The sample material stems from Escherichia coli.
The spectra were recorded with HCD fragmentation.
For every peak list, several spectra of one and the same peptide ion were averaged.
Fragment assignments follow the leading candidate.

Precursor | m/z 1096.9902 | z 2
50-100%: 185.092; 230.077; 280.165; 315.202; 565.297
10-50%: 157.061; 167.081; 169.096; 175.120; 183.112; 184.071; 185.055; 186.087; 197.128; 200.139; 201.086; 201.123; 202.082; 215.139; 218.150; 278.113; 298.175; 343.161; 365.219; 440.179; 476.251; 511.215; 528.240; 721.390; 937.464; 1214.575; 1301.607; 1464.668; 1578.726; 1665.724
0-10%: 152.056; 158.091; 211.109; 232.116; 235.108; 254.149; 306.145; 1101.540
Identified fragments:
y2 218.15
y3 365.22
y5 565.30
y7 721.39
y9 937.46
y11 1214.58
y12 1301.61
y13 1464.67
y14 1578.73
y15 1665.72
b2 230.08
b3 343.16
b5 528.24
y2-H2O 200.14
y2-NH3 201.12
y4-H2O 476.25
b4-NH3 440.18
b5-NH3 511.22
a2 202.08
int. NA-CO 158.09
int. NA 186.09
int. AE 201.09
int. NY 278.11
Candidate sequences:
#1 NN[Deamidated]LNASNYSNYTDGVAEFAK | 0.75
#2 N[Deamidated]NLNASNYSNYTDGVAEFAK | 0.25
The site of the modification is ambiguous.